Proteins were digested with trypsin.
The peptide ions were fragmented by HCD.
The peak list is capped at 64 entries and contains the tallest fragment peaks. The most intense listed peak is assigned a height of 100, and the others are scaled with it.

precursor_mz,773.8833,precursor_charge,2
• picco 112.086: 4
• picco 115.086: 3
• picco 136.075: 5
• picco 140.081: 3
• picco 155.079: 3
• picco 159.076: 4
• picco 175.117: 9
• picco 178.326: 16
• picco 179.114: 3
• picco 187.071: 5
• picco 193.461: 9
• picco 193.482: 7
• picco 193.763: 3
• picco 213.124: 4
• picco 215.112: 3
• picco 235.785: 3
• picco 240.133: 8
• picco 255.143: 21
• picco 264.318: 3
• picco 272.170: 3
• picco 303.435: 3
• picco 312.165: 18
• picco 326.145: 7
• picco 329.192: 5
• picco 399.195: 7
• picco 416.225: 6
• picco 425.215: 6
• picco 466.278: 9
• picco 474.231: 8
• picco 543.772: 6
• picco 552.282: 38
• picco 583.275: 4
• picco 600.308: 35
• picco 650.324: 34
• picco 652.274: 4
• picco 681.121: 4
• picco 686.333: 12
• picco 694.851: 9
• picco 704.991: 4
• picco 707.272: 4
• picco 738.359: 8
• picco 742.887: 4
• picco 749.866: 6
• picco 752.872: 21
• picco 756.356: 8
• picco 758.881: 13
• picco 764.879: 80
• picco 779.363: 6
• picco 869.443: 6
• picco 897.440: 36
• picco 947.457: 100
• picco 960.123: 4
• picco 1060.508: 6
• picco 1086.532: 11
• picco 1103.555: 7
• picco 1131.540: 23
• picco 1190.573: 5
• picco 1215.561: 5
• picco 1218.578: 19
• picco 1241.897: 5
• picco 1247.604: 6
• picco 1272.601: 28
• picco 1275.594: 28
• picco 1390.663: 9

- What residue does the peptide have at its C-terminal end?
  It is arginine (R).

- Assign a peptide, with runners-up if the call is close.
    ASVGERPAEYASGPR - 0.99

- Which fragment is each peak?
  {"112.086": "R-NH3 immonium", "136.075": "Y immonium", "155.079": "internal GP", "159.076": "b2", "175.117": "y1", "187.071": "internal GE", "240.133": "b3-H2O", "255.143": "y2-NH3", "272.170": "y2", "312.165": "y3-NH3", "329.192": "y3", "399.195": "y4-NH3", "416.225": "y4", "474.231": "y9²⁺", "543.772": "y10-NH3²⁺", "552.282": "y10²⁺", "583.275": "b6-NH3", "600.308": "b6", "650.324": "y6", "686.333": "y13-NH3²⁺", "694.851": "y13²⁺", "738.359": "y14²⁺", "764.879": "parent-H2O²⁺", "779.363": "y7", "869.443": "a9", "897.440": "b9", "947.457": "y9", "1060.508": "b10", "1086.532": "y10-NH3", "1103.555": "y10", "1131.540": "b11", "1190.573": "a12", "1215.561": "y11-NH3", "1218.578": "b12", "1247.604": "a13", "1272.601": "y12-NH3", "1275.594": "b13"}

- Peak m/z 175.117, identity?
  At m/z 175.117: y1, corresponding to the last residue (R), charge 1+.

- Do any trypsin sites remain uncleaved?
  Missed cleavages: none.